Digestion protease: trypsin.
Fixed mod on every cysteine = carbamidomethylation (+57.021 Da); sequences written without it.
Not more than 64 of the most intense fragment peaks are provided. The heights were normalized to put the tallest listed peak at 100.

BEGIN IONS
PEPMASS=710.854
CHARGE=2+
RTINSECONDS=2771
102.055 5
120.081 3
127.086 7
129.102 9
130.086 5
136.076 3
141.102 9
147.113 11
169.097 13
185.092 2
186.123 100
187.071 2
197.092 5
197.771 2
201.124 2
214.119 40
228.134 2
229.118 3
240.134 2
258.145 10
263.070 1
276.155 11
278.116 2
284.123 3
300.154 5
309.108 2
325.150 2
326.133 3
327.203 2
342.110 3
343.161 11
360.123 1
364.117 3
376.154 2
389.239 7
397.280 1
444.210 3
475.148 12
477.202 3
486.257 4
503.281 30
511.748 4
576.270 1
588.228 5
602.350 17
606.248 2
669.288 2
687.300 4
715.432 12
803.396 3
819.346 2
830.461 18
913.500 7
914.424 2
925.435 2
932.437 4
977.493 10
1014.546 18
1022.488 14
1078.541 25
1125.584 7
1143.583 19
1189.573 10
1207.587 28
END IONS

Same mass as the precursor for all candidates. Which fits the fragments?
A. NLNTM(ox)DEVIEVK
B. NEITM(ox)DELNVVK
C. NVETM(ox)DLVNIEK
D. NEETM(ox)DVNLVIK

Choose C, NVETM(ox)DLVNIEK.

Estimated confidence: 99%
Fragment annotation:
m/z 102.055: imm. E
m/z 129.102: y1-H2O+
m/z 130.086: y1-NH3+
m/z 147.113: y1+
m/z 186.123: a2+
m/z 197.092: b2-NH3+
m/z 201.124: internal VE-CO
m/z 214.119: b2+
m/z 228.134: internal NI
m/z 229.118: internal VE
m/z 258.145: y2-H2O+
m/z 263.070: internal M(ox)D
m/z 276.155: y2+
m/z 325.150: b3-H2O+
m/z 326.133: b3-NH3+
m/z 327.203: internal LVN
m/z 343.161: b3+
m/z 364.117: internal TM(ox)D
m/z 376.154: internal M(ox)DL
m/z 389.239: y3+
m/z 444.210: b4+
m/z 477.202: internal VETM(ox)
m/z 486.257: y4-NH3+
m/z 503.281: y4+
m/z 602.350: y5+
m/z 715.432: y6+
m/z 830.461: y7+
m/z 913.500: y8-CH4SO+
m/z 977.493: y8+
m/z 1014.546: y9-CH4SO+
m/z 1078.541: y9+
m/z 1143.583: y10-CH4SO+
m/z 1189.573: y10-H2O+
m/z 1207.587: y10+